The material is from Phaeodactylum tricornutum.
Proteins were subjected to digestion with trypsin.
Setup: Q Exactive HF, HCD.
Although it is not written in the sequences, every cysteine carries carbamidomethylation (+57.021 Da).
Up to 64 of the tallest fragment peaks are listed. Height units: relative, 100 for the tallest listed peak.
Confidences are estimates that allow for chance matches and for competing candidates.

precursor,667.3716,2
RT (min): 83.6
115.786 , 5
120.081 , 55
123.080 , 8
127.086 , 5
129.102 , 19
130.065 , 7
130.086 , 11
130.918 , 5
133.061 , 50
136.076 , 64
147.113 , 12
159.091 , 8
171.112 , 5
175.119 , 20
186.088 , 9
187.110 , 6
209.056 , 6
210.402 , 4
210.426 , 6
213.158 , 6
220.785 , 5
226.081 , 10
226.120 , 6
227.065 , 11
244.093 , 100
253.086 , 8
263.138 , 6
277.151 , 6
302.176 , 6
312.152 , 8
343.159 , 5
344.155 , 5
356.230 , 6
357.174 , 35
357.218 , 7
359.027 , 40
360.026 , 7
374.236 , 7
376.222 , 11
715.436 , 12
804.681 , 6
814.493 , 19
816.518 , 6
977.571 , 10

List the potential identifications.
1) DQLYVILDQVK: 99%

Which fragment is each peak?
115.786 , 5 ?
120.081 , 55 ?
123.080 , 8 ?
127.086 , 5 ?
129.102 , 19 y1-H2O+
130.065 , 7 ?
130.086 , 11 y1-NH3+
130.918 , 5 ?
133.061 , 50 ?
136.076 , 64 Y immonium
147.113 , 12 y1+
159.091 , 8 ?
171.112 , 5 ?
175.119 , 20 ?
186.088 , 9 ?
187.110 , 6 ?
209.056 , 6 ?
210.402 , 4 ?
210.426 , 6 ?
213.158 , 6 internal VI
220.785 , 5 ?
226.081 , 10 b2-H2O+
226.120 , 6 ?
227.065 , 11 b2-NH3+
244.093 , 100 b2+
253.086 , 8 ?
263.138 , 6 internal YV
277.151 , 6 ?
302.176 , 6 ?
312.152 , 8 ?
343.159 , 5 internal DQV
344.155 , 5 ?
356.230 , 6 y3-H2O+
357.174 , 35 b3+
357.218 , 7 y3-NH3+
359.027 , 40 ?
360.026 , 7 ?
374.236 , 7 y3+
376.222 , 11 internal LYV
715.436 , 12 y6+
804.681 , 6 ?
814.493 , 19 y7+
816.518 , 6 ?
977.571 , 10 y8+

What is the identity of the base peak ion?
Peak m/z 244.093 -> b2+: the first 2 residues (DQ), charge 1+.

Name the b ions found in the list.
b2 and b3.

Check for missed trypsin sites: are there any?
The peptide contains none.

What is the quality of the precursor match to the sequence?
Calc. m/z 667.3717, error -0.2 ppm.